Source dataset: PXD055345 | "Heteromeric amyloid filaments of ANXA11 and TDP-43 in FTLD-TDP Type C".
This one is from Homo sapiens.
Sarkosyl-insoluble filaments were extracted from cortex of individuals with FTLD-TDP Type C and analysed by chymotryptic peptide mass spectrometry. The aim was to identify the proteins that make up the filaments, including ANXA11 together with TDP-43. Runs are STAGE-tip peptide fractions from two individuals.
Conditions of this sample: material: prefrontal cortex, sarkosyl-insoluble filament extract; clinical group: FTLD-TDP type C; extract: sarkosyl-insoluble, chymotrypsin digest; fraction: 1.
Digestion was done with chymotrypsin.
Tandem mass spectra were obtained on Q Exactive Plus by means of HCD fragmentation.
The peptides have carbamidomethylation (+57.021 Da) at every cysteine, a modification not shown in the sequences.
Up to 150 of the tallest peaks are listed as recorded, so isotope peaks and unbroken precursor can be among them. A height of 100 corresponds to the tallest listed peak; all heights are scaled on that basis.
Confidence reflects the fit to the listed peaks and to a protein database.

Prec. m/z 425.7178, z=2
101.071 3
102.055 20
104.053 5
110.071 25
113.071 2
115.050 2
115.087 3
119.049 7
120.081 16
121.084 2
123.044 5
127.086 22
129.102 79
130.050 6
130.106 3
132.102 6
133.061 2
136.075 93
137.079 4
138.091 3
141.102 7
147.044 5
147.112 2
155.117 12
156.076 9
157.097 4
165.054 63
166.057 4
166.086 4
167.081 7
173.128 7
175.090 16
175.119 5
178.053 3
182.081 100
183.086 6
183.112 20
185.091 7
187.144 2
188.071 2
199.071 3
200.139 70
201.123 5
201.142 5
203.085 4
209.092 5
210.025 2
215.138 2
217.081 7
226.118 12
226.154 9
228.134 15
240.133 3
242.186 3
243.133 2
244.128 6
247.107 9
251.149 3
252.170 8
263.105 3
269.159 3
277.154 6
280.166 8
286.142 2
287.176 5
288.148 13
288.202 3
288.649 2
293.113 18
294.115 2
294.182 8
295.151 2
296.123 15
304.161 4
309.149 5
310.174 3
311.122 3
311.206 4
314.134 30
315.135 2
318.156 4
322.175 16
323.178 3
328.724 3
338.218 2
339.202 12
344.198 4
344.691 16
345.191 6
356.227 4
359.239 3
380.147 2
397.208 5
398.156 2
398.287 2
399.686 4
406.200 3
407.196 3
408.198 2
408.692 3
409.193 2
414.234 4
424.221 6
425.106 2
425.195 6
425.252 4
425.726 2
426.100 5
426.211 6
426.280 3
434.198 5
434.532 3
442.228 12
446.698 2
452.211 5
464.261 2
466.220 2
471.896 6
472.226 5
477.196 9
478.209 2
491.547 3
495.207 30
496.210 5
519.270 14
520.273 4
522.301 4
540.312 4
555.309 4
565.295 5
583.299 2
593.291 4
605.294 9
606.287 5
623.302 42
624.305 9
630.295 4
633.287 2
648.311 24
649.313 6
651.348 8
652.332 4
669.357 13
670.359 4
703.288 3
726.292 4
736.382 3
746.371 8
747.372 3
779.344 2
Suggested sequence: NLKPSEY [99%]
Mass error: -2.6 ppm
Measured neutral mass: 849.421 Da
Peak assignments: y1 182.081 | y2 311.122 | y3 398.156 | y4 495.207 | y5 623.302 | y6 736.382 | b2 228.134 | b3 356.227 | b5 540.312 | b6 669.357 | y2-H2O 293.113 | y3-H2O 380.147 | y4-H2O 477.196 | y5-H2O 605.294 | b3-H2O 338.218 | b3-NH3 339.202 | b5-H2O 522.301 | b6-H2O 651.348 | b6-NH3 652.332 | a2 200.139 | int PSE-H2O 296.123 | int PSE 314.134 | int KPSE 442.228 | immonium E 102.055 | immonium Y 136.075 | immonium Y iso1 137.079 | y1 iso1 183.086 | a2 iso1 201.142 | y2-H2O iso1 294.115 | int PSE iso1 315.135 | y4 iso1 496.210 | y5 iso1 624.305 | b6 iso1 670.359